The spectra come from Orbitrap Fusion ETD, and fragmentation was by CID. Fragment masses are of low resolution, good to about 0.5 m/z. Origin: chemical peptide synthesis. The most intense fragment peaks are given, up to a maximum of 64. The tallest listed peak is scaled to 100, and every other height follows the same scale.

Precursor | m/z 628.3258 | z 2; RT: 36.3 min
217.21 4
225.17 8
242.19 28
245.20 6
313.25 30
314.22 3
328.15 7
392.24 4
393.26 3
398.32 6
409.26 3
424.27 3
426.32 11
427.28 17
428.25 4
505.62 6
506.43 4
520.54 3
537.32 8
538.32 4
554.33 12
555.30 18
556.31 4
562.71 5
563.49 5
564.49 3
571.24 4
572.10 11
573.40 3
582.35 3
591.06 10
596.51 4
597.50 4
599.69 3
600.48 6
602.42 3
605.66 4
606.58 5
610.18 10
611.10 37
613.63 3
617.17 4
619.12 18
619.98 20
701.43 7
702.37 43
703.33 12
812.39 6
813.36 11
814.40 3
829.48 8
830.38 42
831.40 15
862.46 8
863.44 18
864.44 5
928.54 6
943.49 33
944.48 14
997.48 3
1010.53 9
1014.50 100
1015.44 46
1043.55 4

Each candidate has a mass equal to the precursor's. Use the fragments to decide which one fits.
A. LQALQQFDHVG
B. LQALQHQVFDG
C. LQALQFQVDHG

Candidate C. Looking at matched b and y ions, we get 13 for A, 10 for B and 17 for C.

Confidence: 99%
Labelled peaks:
m/z 328.15: y3
m/z 427.28: y4
m/z 555.30: y5
m/z 702.37: y6
m/z 830.38: y7
m/z 943.49: y8
m/z 1014.50: y9
m/z 572.10: y10^2
m/z 242.19: b2
m/z 313.25: b3
m/z 426.32: b4
m/z 554.33: b5
m/z 701.43: b6
m/z 829.48: b7
m/z 928.54: b8
m/z 1043.55: b9
m/z 591.06: b10^2
m/z 813.36: y7-NH3
m/z 997.48: y9-NH3
m/z 225.17: b2-NH3
m/z 398.32: a4
m/z 537.32: b5-NH3 or y5-H2O
m/z 619.12: prec-H2O^2
m/z 428.25: y4 M+1
m/z 556.31: y5 M+1
m/z 703.33: y6 M+1
m/z 814.40: y7-NH3 M+1
m/z 831.40: y7 M+1
m/z 944.48: y8 M+1
m/z 1015.44: y9 M+1